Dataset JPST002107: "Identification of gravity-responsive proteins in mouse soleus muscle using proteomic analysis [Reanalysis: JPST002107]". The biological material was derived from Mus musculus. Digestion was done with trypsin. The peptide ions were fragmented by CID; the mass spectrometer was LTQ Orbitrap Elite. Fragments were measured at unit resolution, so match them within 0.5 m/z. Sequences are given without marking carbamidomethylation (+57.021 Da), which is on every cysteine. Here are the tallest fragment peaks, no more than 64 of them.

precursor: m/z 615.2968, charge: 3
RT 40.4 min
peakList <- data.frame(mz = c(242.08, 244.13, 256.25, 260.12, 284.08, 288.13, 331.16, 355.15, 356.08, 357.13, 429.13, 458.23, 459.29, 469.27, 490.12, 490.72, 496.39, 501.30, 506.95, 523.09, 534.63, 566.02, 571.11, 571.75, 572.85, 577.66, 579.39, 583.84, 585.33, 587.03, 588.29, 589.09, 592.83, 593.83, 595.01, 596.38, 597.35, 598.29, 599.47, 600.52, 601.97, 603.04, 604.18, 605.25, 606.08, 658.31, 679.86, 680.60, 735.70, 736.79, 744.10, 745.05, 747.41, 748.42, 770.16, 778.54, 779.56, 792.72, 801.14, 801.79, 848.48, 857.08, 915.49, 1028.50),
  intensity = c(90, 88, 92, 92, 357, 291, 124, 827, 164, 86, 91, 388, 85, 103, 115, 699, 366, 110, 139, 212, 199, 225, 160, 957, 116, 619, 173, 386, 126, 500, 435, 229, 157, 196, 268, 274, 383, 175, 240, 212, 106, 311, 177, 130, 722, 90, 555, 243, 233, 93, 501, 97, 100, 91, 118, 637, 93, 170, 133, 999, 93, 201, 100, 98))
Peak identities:
288.13  y_2 +LR
915.49  y_7
458.23  y_7 2+
523.09  y_8 2+ +E
587.03  y_9 2+ +K
679.86  y_11 2+ +GE
744.10  y_12 2+ +Q
496.39  y_12 3+
801.79  y_13 2+ +D
577.66  y_14 3+ +Q
571.11  b_10 2+
What it could be:
1. (carb)-AQDQGEKENPMRELR (80%)
2. something unlisted (20%)